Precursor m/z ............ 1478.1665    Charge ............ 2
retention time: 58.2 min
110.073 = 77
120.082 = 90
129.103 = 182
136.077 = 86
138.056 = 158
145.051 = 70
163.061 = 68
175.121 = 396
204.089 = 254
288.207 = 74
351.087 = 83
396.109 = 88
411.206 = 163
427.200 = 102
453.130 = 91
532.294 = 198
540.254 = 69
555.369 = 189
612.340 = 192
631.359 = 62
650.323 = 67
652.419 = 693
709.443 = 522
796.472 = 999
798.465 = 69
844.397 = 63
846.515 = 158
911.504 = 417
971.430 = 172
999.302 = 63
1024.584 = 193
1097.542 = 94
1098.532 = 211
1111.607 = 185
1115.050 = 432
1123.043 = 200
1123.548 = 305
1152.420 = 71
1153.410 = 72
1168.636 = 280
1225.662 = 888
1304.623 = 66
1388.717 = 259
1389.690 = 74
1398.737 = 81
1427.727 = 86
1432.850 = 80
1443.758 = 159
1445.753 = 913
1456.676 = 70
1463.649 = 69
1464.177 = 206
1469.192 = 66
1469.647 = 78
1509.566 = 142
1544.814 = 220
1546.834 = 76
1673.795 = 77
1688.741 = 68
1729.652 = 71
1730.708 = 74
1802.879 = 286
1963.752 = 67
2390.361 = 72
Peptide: (carb)-MYGWAPPFC(cam)EEVGYGGSIDSGPPGLLR - strong, 90%
Precursor mass error: -6.2 ppm; Intensity explained: 57%; Bond coverage: 15 of 26; Neutral mass: 2954.318 Da; Stretches of unproven order: M1-C9, P23-L25
Matched peaks:
175.121 → y1+
288.207 → y2+
555.369 → y5+
652.419 → y6+
709.443 → y7+
796.472 → y8+
911.504 → y9+
1024.584 → y10+
1111.607 → y11+
1168.636 → y12+
1225.662 → y13+
1388.717 → y14+
1445.753 → y15+
1544.814 → y16+
1802.879 → y18+
1730.708 → b14+
1427.727 → y15-H2O+
1469.192 → precursor-H2O++
1469.647 → precursor-NH3++
120.082 → imm F
136.077 → imm Y

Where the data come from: This one is from Homo sapiens. The experiment used HCD for fragmentation.